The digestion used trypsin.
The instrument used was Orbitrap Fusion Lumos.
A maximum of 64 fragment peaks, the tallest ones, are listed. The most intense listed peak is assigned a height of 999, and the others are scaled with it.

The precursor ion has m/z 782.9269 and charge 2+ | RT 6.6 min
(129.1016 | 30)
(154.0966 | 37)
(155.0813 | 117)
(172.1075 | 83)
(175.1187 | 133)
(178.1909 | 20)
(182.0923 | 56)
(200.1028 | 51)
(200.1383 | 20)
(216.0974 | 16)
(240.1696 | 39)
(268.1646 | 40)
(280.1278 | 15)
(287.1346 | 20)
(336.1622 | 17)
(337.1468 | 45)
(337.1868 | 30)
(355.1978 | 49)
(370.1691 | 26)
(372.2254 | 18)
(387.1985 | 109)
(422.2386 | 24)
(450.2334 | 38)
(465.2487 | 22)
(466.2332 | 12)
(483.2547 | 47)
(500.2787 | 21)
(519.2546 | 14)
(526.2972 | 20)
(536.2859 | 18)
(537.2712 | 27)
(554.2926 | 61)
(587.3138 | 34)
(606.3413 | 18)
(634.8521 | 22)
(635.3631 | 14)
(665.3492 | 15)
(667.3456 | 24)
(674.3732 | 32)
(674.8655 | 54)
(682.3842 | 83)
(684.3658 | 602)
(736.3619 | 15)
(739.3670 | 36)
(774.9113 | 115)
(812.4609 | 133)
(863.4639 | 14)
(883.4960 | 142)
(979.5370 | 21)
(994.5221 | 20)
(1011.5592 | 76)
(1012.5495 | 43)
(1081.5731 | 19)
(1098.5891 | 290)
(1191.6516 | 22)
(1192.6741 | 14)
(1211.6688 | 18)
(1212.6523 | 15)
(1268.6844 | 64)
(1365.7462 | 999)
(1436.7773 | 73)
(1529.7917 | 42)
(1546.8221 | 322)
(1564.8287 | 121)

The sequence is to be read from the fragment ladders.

The precursor ion (m/z 782.9269, charge 2+) has a neutral mass of 1563.839 Da.

Start at 19.018 (water plus a proton) and follow the y series from the C-terminus:
y1 175.1187: +156.1009 = R
y3 387.1985: +212.0798 = a gap that could be D + P
y4 500.2787: +113.0802 = L/I
y5 587.3138: +87.0351 = S
y6 684.3658: +97.0520 = P
y7 812.4609: +128.0951 = K
y8 883.4960: +71.0351 = A
y9 1011.5592: +128.0632 = Q
y10 1098.5891: +87.0299 = S
y11 1211.6688: +113.0797 = L/I
y12 1268.6844: +57.0156 = G
y13 1365.7462: +97.0618 = P
y14 1436.7773: +71.0311 = A
Last y ion to whole peptide (MH+): 128.07 = Q

b series | from N-terminus | start H+ (1.007):
b2 200.1028: +199.0955 = a gap that could be A + Q
b 554.2926: +354.1898 = a gap, not read here

These singly charged ions give only part of the sequence: QAPGLSQAKPSL[gap 212.0798]R. Mass does not tell L from I, so L stands for either.

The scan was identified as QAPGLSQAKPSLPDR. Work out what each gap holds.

The gap of 212.0798 is PD, calculated 212.080.
Its calculated mass is 1563.837 Da, and the precursor gives 1563.839.

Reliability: 99%
Marked peaks:
| m/z | ion |
|---|---|
| 155.08 | PG internal |
| 172.11 | a2 |
| 175.12 | y1 |
| 182.09 | b2-H2O |
| 200.10 | b2 |
| 200.14 | AK internal |
| 216.10 | SQ internal |
| 268.16 | PGL internal |
| 280.13 | b3-NH3 |
| 287.13 | SQA internal |
| 336.16 | b4-H2O |
| 337.15 | b4-NH3 |
| 355.20 | PGLS internal |
| 370.17 | y3-NH3 |
| 387.20 | y3 |
| 450.23 | b5-NH3 |
| 483.25 | y4-NH3 |
| 500.28 | y4 |
| 526.30 | a6 |
| 536.29 | b6-H2O |
| 537.27 | b6-NH3 |
| 554.29 | b6 |
| 587.31 | y5 |
| 606.34 | y11++ |
| 634.85 | y12++ |
| 667.35 | y6-NH3 |
| 674.37 | y13-H2O++ |
| 674.87 | y13-NH3++ |
| 684.37 | y6 |
| 736.36 | b8-NH3 |
| 812.46 | y7 |
| 863.46 | b9-H2O |
| 883.50 | y8 |
| 994.52 | y9-NH3 |
| 1011.56 | y9 |
| 1098.59 | y10 |
| 1211.67 | y11 |
| 1268.68 | y12 |
| 1365.75 | y13 |
| 1436.78 | y14 |